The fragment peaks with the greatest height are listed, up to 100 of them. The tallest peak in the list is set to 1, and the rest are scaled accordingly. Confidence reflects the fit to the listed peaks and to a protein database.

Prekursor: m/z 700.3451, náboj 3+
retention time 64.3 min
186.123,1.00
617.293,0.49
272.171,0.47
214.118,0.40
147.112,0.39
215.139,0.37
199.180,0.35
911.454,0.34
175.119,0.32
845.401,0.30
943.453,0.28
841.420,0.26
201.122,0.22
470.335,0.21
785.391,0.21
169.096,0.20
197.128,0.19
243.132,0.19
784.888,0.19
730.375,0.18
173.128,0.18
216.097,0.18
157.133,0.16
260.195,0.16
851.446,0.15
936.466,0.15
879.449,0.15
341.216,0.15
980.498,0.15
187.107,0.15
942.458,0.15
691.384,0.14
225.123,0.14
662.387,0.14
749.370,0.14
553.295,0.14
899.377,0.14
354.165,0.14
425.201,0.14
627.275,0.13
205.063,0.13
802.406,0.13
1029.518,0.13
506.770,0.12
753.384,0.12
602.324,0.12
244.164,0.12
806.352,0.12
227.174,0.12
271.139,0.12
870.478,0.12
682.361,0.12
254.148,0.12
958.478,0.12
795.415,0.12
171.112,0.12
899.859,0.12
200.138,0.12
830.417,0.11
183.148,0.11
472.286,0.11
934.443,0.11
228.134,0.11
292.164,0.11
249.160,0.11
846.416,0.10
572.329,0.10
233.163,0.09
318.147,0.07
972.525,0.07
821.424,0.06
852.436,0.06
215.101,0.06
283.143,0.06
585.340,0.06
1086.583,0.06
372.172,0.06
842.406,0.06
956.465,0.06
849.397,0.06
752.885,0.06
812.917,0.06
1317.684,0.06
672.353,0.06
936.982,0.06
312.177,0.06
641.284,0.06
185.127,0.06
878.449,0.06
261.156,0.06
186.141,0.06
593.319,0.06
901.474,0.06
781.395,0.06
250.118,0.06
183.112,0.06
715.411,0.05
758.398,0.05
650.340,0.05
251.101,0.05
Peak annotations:
y1: 147.11
y2: 260.20
y4: 470.34
y7: 851.45
y8: 980.50
y12++: 749.37
y13++: 784.89
y14++: 841.42
y16++: 943.45
b2: 214.12
b3: 271.14
y10-H2O++: 602.32
y13-CH4SO++: 752.89
y16-CH4SO++: 911.45
y16-H2O++: 934.44
b14-H2O++: 806.35
a2: 186.12
GM(ox)L internal: 318.15
y13++ iso1: 785.39
Peptide candidates:
#1 NVGM(ox)LAEM(ox)LQEHDEPILK (confidence 99%)
Mods: oxidation on M4 and oxidation on M8 | Elemental formula: C89H147N23O31S2 | Theoretical neutral mass: 2098.0075 Da | Precursor mass error: +2.9 ppm | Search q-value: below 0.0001 | Precursor neutral mass: 2098.013 Da | Residues whose order the peaks leave open: N1-V2, E7-Q10, H12-E14, P15-I16
Likely interfering peptide: EIEALDLPPM(ox)EK [z=2] - b2 243.13, y5 617.29, y6 730.38, y7 845.40, y9 1029.52

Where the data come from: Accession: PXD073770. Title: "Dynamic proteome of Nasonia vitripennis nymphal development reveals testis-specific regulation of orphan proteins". The sample was obtained from Nasonia vitripennis. Protease for the digest: trypsin. Tandem mass spectra were obtained on Q Exactive HF.